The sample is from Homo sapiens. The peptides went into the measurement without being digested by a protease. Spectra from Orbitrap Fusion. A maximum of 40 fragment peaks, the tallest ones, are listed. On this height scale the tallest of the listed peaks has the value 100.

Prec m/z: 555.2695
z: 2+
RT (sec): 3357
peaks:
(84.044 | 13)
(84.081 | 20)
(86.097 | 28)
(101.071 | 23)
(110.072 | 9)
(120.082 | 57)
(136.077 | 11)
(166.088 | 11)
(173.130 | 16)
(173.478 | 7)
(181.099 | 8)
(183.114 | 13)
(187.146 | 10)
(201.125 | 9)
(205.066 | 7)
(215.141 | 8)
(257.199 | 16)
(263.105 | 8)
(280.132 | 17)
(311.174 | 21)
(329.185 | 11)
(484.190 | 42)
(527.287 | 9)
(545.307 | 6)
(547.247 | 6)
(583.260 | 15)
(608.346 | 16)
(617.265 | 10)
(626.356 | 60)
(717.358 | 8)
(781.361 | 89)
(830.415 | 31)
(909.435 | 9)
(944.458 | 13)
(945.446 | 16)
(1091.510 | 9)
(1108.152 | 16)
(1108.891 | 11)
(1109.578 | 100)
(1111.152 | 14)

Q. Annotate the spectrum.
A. 166.09 y1; 280.13 y2; 484.19 y4; 583.26 y5; 781.36 y7; 201.13 b2; 329.19 b3; 527.29 b5; 626.36 b6; 830.42 b8; 944.46 b9; 263.11 y2-NH3; 717.36 y7-CH4SO; 183.11 b2-H2O; 311.17 b3-H2O; 608.35 b6-H2O; 173.13 a2; 205.07 internal-GM(ox); 84.04 Imm-Q-NH3; 101.07 Imm-Q; 120.08 Imm-F

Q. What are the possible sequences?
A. VTQPTVGM(ox)NF
Confidence: 99%

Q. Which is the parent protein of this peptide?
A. Small ribosomal subunit protein eS17 (RPS17, P08708), residues 119 to 128.

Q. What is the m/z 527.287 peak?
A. m/z 527.287 is b5: the first 5 residues (VTQPT), charge 1+.